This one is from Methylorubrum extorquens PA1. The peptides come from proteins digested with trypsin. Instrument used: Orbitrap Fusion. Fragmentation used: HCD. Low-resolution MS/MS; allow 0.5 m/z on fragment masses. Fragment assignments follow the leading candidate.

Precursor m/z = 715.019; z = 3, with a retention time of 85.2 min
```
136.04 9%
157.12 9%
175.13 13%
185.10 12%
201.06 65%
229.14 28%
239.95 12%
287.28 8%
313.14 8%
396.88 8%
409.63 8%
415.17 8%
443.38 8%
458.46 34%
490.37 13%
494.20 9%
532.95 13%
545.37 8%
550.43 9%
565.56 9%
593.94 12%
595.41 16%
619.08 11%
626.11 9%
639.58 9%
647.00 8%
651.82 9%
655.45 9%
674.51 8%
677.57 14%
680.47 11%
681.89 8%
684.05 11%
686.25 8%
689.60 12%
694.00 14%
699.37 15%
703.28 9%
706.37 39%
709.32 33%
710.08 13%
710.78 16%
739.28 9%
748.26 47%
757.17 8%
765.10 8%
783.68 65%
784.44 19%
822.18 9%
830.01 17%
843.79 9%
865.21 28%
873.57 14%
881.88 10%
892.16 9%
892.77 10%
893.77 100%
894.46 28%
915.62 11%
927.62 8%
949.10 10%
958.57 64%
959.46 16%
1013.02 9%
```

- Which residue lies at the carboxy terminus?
  Residue: arginine (R).

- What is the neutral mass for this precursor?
  Result 2142.035 Da; calc: (m/z − 1.00728) × 3.

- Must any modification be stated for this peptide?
  Modifications to report: none.

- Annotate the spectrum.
  y(1) +R (175.13), y(5) (595.41), y(11) 2+ (619.08), y(13) 2+ +EE (748.26), y(14) 2+ +A (783.68), y(15) 2+ +Y (865.21), y(16) 2+ +G (893.77), b(2) +DL (229.14), b(4) +EG (415.17), y(12)-H2O 2+ (674.51), b(12)-H2O 2+ (651.82), a(2) (201.06), prec-H2O 3+ (709.32), immonium Y (136.04)

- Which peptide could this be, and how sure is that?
  DLEGYAEEAGERLDALVHR
P(correct): 0.99

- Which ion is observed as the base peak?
  The ion y(16) 2+ gives the peak at m/z 893.77; it corresponds to the last 16 residues (GYAEEAGERLDALVHR), charge 2+.

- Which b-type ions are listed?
  b2 and b4.

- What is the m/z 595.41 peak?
  Ion: y(5). m/z: 595.41. Corresponds to the last 5 residues (ALVHR), charge 1+.